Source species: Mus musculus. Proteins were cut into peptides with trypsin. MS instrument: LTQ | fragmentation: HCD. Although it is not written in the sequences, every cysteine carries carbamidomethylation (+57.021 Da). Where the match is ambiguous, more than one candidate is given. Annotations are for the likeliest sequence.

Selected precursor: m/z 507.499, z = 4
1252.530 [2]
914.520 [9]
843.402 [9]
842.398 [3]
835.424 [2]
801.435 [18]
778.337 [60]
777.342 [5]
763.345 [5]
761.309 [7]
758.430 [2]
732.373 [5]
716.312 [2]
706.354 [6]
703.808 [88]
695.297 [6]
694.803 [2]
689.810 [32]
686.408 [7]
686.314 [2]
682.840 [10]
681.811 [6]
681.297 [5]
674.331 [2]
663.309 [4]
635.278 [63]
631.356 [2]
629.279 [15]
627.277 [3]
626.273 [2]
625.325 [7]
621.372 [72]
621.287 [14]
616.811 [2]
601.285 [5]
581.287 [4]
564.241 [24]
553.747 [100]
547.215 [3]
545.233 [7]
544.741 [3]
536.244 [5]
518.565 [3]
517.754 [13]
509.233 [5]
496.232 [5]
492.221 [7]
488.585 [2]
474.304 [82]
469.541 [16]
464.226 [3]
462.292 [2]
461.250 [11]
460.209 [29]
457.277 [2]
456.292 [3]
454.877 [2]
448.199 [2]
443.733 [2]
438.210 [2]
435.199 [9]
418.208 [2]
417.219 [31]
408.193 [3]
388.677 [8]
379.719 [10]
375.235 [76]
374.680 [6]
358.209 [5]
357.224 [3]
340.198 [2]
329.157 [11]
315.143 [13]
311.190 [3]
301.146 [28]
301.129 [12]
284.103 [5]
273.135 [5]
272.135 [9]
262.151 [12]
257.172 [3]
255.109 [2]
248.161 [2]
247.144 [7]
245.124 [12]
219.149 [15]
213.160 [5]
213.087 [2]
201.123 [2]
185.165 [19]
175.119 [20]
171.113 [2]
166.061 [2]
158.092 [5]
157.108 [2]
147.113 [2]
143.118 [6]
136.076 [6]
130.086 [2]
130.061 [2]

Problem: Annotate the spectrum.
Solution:
immonium Y 136.08
y1-H2O 157.11
y1-NH3 158.09
y1 175.12
int VI-CO 185.17
int IS 201.12
int VI 213.16
int FV-CO 219.15
y2-NH3 245.12
int FV 247.14
b2-NH3 255.11
y2 262.15
b2 272.14
int YH-CO 273.14
int YH 301.13
y5^2 311.19
int DGR 329.16
y3-H2O 357.22
y3-NH3 358.21
y3 375.24
y6^2 379.72
y10^3 417.22
b3 435.20
int YHF 448.20
y4-H2O 456.29
y4-NH3 457.28
y7^2 461.25
b11^3 469.54
y4 474.30
y12^3 488.59
int GRDY 492.22
b8^2 496.23
b12^3 518.57
a4 536.24
b9-H2O^2 544.74
b9-NH3^2 545.23
b4-NH3 547.22
b9^2 553.75
b4 564.24
y10-NH3^2 616.81
y5 621.37
y10^2 625.33
b10-H2O^2 626.27
b10^2 635.28
b5 663.31
y11-NH3^2 674.33
y11^2 682.84
b11-H2O^2 694.80
b11-NH3^2 695.30
b11^2 703.81
y12^2 732.37
y6 758.43
b6-NH3 761.31
b12^2 777.34
b6 778.34
b10-NH3 1252.53

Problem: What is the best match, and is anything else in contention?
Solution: RDYEVDGRDYHFVISR
How sure: confident, 99%

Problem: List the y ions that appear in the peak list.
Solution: y1, y2, y3, y4, y5, y6, y7, y10, y11 and y12.

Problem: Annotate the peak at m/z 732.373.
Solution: The ion at m/z 732.373 is y12^2, corresponding to the last 12 residues (VDGRDYHFVISR), charge 2+.